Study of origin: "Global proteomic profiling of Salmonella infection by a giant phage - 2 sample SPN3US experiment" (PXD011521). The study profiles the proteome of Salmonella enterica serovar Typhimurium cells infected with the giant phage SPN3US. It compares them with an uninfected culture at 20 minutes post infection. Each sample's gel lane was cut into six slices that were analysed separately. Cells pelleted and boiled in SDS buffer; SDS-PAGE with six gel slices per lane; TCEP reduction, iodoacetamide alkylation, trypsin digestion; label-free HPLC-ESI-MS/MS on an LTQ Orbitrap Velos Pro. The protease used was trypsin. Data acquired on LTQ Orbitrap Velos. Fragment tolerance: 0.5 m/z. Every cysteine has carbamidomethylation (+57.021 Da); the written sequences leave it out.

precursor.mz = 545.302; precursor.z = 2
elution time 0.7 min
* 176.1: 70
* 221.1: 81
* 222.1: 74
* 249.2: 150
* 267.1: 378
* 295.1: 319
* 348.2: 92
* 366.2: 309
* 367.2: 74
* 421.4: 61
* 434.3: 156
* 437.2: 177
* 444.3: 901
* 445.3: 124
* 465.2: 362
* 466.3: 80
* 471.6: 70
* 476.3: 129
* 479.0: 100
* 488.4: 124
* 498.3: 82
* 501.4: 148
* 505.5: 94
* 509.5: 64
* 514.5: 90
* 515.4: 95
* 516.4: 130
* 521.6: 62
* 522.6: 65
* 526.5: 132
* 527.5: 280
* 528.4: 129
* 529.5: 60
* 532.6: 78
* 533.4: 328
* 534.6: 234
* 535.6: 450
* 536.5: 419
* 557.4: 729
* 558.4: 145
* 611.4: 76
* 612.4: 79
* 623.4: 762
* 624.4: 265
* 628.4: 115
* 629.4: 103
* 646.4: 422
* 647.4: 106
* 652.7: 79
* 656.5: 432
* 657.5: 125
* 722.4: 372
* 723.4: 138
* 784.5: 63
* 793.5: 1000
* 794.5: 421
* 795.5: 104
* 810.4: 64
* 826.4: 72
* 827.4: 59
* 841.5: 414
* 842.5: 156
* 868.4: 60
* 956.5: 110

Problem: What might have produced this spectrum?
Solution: FTGQVLPTAR
Estimated confidence: very strong
Also possible: -

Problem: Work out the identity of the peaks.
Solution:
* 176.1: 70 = unknown
* 221.1: 81 = a2
* 222.1: 74 = unknown
* 249.2: 150 = b2
* 267.1: 378 = unknown
* 295.1: 319 = unknown
* 348.2: 92 = unknown
* 366.2: 309 = unknown
* 367.2: 74 = unknown
* 421.4: 61 = y8(2+)
* 434.3: 156 = b4
* 437.2: 177 = unknown
* 444.3: 901 = y4
* 445.3: 124 = y4+i
* 465.2: 362 = unknown
* 466.3: 80 = unknown
* 471.6: 70 = unknown
* 476.3: 129 = unknown
* 479.0: 100 = unknown
* 488.4: 124 = unknown
* 498.3: 82 = unknown
* 501.4: 148 = unknown
* 505.5: 94 = unknown
* 509.5: 64 = unknown
* 514.5: 90 = unknown
* 515.4: 95 = b5-H2O
* 516.4: 130 = b5-NH3
* 521.6: 62 = unknown
* 522.6: 65 = unknown
* 526.5: 132 = unknown
* 527.5: 280 = unknown
* 528.4: 129 = unknown
* 529.5: 60 = unknown
* 532.6: 78 = unknown
* 533.4: 328 = b5
* 534.6: 234 = unknown
* 535.6: 450 = unknown
* 536.5: 419 = unknown
* 557.4: 729 = y5
* 558.4: 145 = y5+i
* 611.4: 76 = unknown
* 612.4: 79 = unknown
* 623.4: 762 = unknown
* 624.4: 265 = unknown
* 628.4: 115 = b6-H2O
* 629.4: 103 = unknown
* 646.4: 422 = b6
* 647.4: 106 = b6+i
* 652.7: 79 = unknown
* 656.5: 432 = y6
* 657.5: 125 = y6+i
* 722.4: 372 = unknown
* 723.4: 138 = unknown
* 784.5: 63 = y7
* 793.5: 1000 = unknown
* 794.5: 421 = unknown
* 795.5: 104 = unknown
* 810.4: 64 = unknown
* 826.4: 72 = b8-H2O
* 827.4: 59 = unknown
* 841.5: 414 = y8
* 842.5: 156 = y8+i
* 868.4: 60 = unknown
* 956.5: 110 = unknown

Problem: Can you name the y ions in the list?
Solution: y4, y5, y6, y7 and y8.

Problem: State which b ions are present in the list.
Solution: b2, b4, b5 and b6.